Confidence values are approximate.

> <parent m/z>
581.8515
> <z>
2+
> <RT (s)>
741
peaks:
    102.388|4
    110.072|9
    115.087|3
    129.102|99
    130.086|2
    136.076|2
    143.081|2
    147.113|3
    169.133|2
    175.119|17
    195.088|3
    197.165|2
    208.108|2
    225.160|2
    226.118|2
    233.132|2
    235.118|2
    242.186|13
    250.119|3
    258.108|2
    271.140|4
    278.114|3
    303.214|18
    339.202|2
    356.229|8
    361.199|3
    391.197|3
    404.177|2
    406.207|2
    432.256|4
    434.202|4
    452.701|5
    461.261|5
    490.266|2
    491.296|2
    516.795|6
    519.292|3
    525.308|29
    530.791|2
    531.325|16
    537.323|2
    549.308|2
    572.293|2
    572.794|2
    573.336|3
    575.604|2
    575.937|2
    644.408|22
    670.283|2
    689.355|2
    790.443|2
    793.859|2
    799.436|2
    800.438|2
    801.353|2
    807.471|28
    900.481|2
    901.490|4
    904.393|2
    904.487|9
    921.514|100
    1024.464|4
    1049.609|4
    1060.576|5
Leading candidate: IKNYIVEKR
Certainty: almost certain
PTMs: none
Chemical formula: C53H91N15O14
Calculated monoisotopic mass: 1161.6870 Da
Error: +1.2 ppm
Intensity explained: 60%
Bond coverage: 8 of 8
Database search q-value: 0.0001
From protein: Titin (TTN, Q8WZ42)
Protein's organism: Homo sapiens
Peak identities: y7 (921.514), y8 2+ (525.308), y6 (807.471), y5 (644.408), y2 (303.214), y1 (175.119), y4 (531.325), b2 (242.186), y7-NH3 (904.487), b3 (356.229), y8-NH3 2+ (516.795), y7 2+ (461.261), y8 (1049.609), y3 (432.256), int. NY (278.114), int. NY-CO (250.119), int. NYI (391.197), b4 (519.292), p-NH3 2+ (573.336), b3-NH3 (339.202), y6-NH3 (790.443), a4 (491.296), Imm-Y (136.076), int. NYIV (490.266), b2-NH3 (225.160), int. KNY (406.207)

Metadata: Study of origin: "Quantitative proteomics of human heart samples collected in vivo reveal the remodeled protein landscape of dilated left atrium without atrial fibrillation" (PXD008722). Species of origin: Homo sapiens. Experimental condition: material: right atrium biopsy; clinical group: mitral valve regurgitation; fraction: 6. Digest: trypsin. Acquisition details: instrument Q Exactive, fragmentation HCD.